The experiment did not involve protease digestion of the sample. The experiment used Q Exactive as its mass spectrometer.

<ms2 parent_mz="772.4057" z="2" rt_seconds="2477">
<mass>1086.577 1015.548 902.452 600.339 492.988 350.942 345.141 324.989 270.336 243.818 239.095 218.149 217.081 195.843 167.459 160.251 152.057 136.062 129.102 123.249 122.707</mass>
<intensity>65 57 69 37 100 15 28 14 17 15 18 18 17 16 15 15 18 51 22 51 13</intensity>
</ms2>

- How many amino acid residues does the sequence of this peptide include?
  15 residues in total.

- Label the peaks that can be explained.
  217.081 → b2
218.149 → y2
345.141 → b3
600.339 → y6
902.452 → y9
1015.548 → y10
1086.577 → y11

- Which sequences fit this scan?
  * SEQLAINTSPDAVKA (99%)

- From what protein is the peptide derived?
  FK506-binding protein 15 (FKBP15, Q5T1M5), residues 348 to 362.